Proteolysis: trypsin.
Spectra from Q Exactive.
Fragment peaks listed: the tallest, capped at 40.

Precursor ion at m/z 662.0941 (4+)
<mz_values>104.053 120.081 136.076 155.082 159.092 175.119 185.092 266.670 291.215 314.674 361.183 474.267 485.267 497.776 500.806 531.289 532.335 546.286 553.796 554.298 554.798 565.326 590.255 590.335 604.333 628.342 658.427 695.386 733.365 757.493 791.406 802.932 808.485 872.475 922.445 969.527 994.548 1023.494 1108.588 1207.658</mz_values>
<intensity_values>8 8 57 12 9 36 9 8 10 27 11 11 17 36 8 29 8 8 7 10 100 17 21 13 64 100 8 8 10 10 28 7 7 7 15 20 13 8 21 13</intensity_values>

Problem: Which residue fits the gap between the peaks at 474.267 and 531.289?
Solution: The two peaks differ by 57.022; this matches glycine (G), residue mass 57.021.

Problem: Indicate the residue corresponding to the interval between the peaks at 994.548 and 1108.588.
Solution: The observed gap, 114.040, agrees with the residue mass of asparagine (N), 114.043.

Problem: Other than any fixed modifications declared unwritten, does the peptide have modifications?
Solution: Affirmative: an iTRAQ 4-plex tag on the N-terminus, an iTRAQ 4-plex tag on K1 and deamidation on N6.

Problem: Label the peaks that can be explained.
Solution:
175.119	y1
361.183	y3
474.267	y4
531.289	y5
628.342	y6
314.674	y6 2+
791.406	y7
922.445	y8
1023.494	y9
532.335	b2
266.670	b2 2+
808.485	b4
994.548	b6
497.776	b6 2+
1108.588	b7
554.798	b7 2+
1207.658	b8
604.333	b8 2+
546.286	b7-NH3 2+
695.386	b10-H2O 2+
802.932	b13-H2O 2+
155.082	int(PG)
104.053	Imm-M
136.076	Imm-Y

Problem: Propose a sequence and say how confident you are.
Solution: [iTRAQ4plex]-K[iTRAQ4plex]DLYAN[Deamidated]NVLSGGTTMYPGIADR
Confidence in the match: 95%

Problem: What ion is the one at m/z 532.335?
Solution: The peak at m/z 532.335 comes from b2, that is, the first 2 residues (KD), charge 1+.